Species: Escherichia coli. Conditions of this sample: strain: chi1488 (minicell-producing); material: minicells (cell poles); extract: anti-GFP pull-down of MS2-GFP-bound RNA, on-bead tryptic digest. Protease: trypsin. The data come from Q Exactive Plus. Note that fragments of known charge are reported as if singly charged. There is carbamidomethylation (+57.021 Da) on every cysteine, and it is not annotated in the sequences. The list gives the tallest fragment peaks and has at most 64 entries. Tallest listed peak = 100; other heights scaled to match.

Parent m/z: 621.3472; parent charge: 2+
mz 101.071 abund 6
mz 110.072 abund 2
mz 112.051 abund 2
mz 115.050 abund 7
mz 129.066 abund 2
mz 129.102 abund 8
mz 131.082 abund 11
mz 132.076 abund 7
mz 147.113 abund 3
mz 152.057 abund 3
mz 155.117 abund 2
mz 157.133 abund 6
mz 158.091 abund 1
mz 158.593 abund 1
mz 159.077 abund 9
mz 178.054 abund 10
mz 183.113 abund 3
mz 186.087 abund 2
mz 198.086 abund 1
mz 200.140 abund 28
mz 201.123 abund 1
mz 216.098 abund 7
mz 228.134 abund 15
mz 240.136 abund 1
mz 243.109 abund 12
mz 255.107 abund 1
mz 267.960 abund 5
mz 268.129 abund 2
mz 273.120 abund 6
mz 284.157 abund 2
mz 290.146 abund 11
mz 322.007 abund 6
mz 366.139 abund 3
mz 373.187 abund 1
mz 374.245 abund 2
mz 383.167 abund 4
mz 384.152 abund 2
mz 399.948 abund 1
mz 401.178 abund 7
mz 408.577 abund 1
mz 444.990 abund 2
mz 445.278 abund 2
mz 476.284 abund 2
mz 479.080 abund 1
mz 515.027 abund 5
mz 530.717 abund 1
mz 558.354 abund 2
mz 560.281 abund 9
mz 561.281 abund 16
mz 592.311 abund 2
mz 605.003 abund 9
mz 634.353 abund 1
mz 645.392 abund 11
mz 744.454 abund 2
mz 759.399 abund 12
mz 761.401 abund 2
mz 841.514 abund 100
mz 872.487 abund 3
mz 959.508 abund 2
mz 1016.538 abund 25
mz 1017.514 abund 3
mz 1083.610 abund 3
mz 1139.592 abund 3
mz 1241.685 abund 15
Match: SAGGQPVSLANLK (confidence 99%)
Elemental formula: C53H92N16O18 | Theoretical neutral mass: 1240.6776 Da | Error: +1.8 ppm | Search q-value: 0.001 | Protein: Tryptophanase (tnaA, Q8XB34) | Residues: 199-211 | Organism: Escherichia coli | Precursor neutral mass: 1240.680 Da | Peptide ends: one end was not made by the enzyme
Annotation:
- immonium Q, 101.071
- y_1-18, 129.102
- a_2, 131.082
- y_1, 147.113
- b_2, 159.077
- internal-AGG, 186.087
- b_3-18, 198.086
- b_3, 216.098
- internal-GGQ, 243.109
- b_4-18, 255.107
- b_4, 273.120
- b_5-18, 383.167
- b_5-17, 384.152
- b_5, 401.178
- y_4, 445.278
- y_9-18^2, 476.284
- y_6, 645.392
- y_7, 744.454
- y_8, 841.514
- y_11, 1083.610
- parent, 1241.685